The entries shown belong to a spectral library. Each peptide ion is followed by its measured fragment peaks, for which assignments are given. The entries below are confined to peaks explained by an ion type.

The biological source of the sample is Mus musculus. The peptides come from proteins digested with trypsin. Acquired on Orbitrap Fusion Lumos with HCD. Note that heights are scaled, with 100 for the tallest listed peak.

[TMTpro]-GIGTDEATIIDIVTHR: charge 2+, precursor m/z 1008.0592
(110.07;10) (Imm-H),
(175.12;27) (y1),
(295.15;14) (y2-17),
(305.22;11) (cleaved tag),
(312.18;15) (y2),
(362.24;36) (b1),
(396.20;10) (y3-17),
(447.33;14) (a2),
(475.32;20) (b2),
(532.34;10) (b3),
(625.38;100) (y5),
(633.39;9) (b4),
(740.41;10) (y6),
(748.42;27) (b5),
(877.46;14) (b6),
(948.49;10) (b7),
(999.05;14) (prec-18(2+)),
(1031.53;11) (b8-18),
(1049.54;12) (b8),
(1138.66;22) (y10),
(1267.70;48) (y11),
(1390.74;16) (b11)
Assignment confidence: firm